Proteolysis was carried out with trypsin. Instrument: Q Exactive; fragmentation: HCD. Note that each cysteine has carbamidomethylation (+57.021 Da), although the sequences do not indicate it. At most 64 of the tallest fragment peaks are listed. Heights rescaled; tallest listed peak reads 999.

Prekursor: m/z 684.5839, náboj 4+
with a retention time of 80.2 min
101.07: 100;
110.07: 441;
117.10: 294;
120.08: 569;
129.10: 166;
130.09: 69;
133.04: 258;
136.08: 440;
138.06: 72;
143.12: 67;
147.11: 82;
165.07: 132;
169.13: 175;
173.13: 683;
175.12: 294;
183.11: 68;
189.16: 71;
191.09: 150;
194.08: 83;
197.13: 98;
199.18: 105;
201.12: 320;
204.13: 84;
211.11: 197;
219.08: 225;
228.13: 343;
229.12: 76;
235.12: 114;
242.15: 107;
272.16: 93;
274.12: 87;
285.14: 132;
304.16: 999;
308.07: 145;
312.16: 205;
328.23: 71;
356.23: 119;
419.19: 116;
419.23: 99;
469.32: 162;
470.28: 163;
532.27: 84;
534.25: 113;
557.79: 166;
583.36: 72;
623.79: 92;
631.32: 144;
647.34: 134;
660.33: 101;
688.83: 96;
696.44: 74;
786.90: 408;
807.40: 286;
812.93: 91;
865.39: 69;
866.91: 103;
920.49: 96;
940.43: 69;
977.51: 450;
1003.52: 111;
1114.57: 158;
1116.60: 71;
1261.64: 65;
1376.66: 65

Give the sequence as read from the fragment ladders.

At charge 4+, a precursor m/z of 684.5839 gives a neutral mass of 2734.306 Da.

Beginning at water plus a proton (19.018), read the y ions from the C-terminus:
y1 175.12: +156.10 = R
y2 304.16: +129.04 = E
y3 419.19: +115.03 = D
y4 532.27: +113.08 = L/I
y5 660.33: +128.06 = Q
y6 807.40: +147.07 = F
y7 920.49: +113.09 = L/I
y8 977.51: +57.02 = G
y9 1114.57: +137.06 = H
y10 1261.64: +147.07 = F
y11 1376.66: +115.02 = D
MH+ - last y ion: 1358.65 = an open gap

b-ion series, N-terminus onward, starting at 1.007 (a proton):
b2 228.13: +227.12 = maybe A + R, or L/I + N, or Q + V; order not shown
b(n) 470.28: +242.15 = maybe K + N; order not shown
b(n) 583.36: +113.08 = L/I
b(n) 696.44: +113.08 = L/I

Across the two ladders, b 696.44 to the complement of y 1376.66: 663.22 = an open gap

So far the sequence reads <gap 227.12><gap 242.15>LL<gap 663.22>DFHGLFQLDER, with masses in place of the unread parts. L stands for leucine or isoleucine, which have the same mass.

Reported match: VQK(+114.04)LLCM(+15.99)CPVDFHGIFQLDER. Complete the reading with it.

227.12: VQ, 227.127 by calculation
242.15: K(+114.04), 242.138 by calculation
663.22: C(+57.02)M(+15.99)C(+57.02)PV, 663.218 by calculation
Calculated mass 2734.303 Da; observed 2734.306 Da.

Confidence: 99%
Fragment annotation: 101.07 (immonium Q), 110.07 (immonium H), 120.08 (immonium F), 133.04 (immonium C(cam)), 169.13 (int(PV-CO)), 175.12 (y(1)), 197.13 (int(PV)), 201.12 (int(LD-CO)), 211.11 (b(2)-NH3), 228.13 (b(2)), 229.12 (int(LD)), 242.15 (int(QL)), 274.12 (int(LC)), 285.14 (int(FH)), 304.16 (y(2)), 308.07 (int(CM(+15.99))), 312.16 (int(PVD)), 328.23 (int(K(+114.04)L-CO)), 356.23 (int(K(+114.04)L)), 419.19 (y(3)), 469.32 (int(K(+114.04)LL)), 470.28 (b(3)), 532.27 (y(4)), 557.79 (y(9) 2+), 583.36 (b(4)), 631.32 (y(10) 2+), 660.33 (y(5)), 688.83 (y(11) 2+), 696.44 (b(5)), 786.90 (y(13) 2+), 807.40 (y(6)), 866.91 (y(14) 2+), 920.49 (y(7)), 940.43 (y(15) 2+), 977.51 (y(8)), 1114.57 (y(9)), 1261.64 (y(10)), 1376.66 (y(11))